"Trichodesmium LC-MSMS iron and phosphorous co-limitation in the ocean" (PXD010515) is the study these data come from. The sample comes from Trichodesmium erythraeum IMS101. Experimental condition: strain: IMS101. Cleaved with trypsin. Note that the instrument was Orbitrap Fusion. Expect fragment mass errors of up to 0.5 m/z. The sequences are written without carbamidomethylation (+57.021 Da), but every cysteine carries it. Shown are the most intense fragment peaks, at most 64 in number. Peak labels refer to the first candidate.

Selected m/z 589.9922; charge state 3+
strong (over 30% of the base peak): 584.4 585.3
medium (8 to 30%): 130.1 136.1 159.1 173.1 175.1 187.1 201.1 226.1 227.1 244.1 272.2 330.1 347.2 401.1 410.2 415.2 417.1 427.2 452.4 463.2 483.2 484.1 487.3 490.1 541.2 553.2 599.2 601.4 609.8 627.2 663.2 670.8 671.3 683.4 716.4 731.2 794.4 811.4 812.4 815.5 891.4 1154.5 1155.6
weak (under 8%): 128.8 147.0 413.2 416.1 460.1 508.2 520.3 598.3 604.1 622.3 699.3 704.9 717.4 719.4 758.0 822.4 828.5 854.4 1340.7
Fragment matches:
| m/z | ion |
|---|---|
| 175.1 | y1 +R |
| 487.3 | y4 +PSK |
| 584.4 | y5 +P |
| 683.4 | y6 +V |
| 811.4 | y7 +Q |
| 463.2 | y8^2+ +L |
| 520.3 | y9^2+ +D |
| 347.2 | y9^3+ |
| 1154.5 | y10 +D |
| 627.2 | y11^2+ +V |
| 1340.7 | y12 +S |
| 671.3 | y12^2+ |
| 128.8 | b2 +AG |
| 794.4 | y7-NH3 |
| 410.2 | b5-H2O |
| 585.3 | y5 isotope |
Best hit: AGVSISVDDLQVPPSKR
Confidence: 0.99
Modified residues: none
Calculated mass: 1766.9527 Da
Error: +1.2 ppm
Cleavages seen: 11 of 16
Source protein: DNA-directed RNA polymerase subunit beta' (rpoC2, Q110H3)
Position in protein: 47-63
Species: Trichodesmium erythraeum
Observed mass: 1766.955 Da